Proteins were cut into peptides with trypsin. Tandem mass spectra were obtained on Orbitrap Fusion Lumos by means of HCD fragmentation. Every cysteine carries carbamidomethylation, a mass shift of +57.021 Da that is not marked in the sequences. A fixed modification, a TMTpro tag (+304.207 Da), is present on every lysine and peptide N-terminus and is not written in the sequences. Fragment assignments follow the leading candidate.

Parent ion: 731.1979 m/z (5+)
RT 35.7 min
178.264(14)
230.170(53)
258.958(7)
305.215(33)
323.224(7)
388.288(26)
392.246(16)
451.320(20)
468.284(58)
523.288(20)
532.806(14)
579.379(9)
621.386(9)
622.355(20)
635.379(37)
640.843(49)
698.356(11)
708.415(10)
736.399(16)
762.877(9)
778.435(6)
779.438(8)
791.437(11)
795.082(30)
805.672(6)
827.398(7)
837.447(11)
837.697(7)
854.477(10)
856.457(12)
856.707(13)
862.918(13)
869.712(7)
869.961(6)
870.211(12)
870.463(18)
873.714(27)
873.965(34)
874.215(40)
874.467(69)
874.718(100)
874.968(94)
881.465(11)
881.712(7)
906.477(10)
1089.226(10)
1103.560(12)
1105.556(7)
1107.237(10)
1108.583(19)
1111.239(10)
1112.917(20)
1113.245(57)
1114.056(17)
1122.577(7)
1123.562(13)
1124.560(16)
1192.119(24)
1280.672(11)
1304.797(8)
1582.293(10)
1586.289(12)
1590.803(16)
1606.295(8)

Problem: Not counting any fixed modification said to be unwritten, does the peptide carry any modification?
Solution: Modifications to report: none.

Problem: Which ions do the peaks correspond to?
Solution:
mz,ion
451.32,y1 +K
579.38,y2 +Q
708.42,y3 +E
468.28,y5(2+) +AR
532.81,y6(2+) +E
1280.67,y8 +SE
640.84,y8(2+)
698.36,y9(2+) +D
762.88,y10(2+) +E
827.40,y11(2+) +E
862.92,y12(2+) +A
1192.12,y15(2+) +PEK
795.08,y15(3+)
392.25,b1 +S
523.29,b2 +M
622.36,b3 +V
736.40,b4 +N
837.45,b5 +T
635.38,b6(2+) +K
791.44,b13(3+)
906.48,b16(3+) +SEE
305.22,cleaved tag

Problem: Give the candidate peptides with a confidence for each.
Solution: SMVNTKPEKAEEDSEEAREQK, secure